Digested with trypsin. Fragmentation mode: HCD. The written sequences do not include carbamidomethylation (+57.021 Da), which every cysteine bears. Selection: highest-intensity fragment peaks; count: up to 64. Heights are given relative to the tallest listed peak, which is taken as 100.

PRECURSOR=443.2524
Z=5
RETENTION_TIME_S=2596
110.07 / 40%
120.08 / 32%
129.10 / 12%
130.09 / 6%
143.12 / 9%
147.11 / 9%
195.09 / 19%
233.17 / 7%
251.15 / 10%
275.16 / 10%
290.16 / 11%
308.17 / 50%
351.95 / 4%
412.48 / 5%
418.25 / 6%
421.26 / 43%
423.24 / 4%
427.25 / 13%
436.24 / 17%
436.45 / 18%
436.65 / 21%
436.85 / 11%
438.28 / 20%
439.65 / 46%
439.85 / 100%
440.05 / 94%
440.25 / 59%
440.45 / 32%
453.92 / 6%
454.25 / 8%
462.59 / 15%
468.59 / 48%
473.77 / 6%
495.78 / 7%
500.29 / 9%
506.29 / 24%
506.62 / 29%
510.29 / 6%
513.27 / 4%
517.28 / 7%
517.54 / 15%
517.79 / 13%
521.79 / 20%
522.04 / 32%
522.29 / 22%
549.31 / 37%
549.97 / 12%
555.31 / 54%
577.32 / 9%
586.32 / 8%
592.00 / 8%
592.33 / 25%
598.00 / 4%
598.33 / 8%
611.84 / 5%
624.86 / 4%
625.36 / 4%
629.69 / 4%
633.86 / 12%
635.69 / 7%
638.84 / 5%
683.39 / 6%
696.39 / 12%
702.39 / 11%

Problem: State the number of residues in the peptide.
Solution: Length: 18 residues.

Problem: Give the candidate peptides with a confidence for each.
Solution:
- HGILQFLHIYHAVKDRHK [99%]

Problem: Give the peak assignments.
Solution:
- 110.07: imm(H)
- 120.08: imm(F)
- 129.10: y1-H2O+
- 130.09: y1-NH3+
- 147.11: y1+
- 195.09: b2+
- 251.15: internal LH
- 275.16: b5++
- 290.16: b3-H2O+
- 308.17: b3+
- 418.25: y7-H2O++
- 421.26: b4+
- 423.24: y3-NH3+
- 427.25: y7++
- 439.65: parent-H2O^5
- 439.85: parent-NH3^5
- 440.05: parent-NH3^5 13C
- 440.25: parent-NH3^5 13C2
- 440.45: parent-NH3^5 13C3
- 453.92: b11+++
- 454.25: b11+++ 13C
- 468.59: y11+++
- 473.77: b8++
- 495.78: y8++
- 506.29: y12+++
- 506.62: y12+++ 13C
- 521.79: b9-NH3++
- 522.29: b9-NH3++ 13C
- 549.31: b5+
- 555.31: y13+++
- 577.32: y9++
- 598.00: y14+++
- 598.33: y14+++ 13C
- 611.84: b10++
- 624.86: y10-H2O++
- 625.36: y10-H2O++ 13C
- 633.86: y10++
- 635.69: y15+++
- 683.39: y5+
- 696.39: b6+
- 702.39: y11++

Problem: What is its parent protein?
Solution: Glutamate--cysteine ligase catalytic subunit (GCLC, P48506), residues 25 to 42.

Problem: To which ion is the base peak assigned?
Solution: That peak, m/z 439.85, is parent-NH3^5: the whole peptide after loss of ammonia.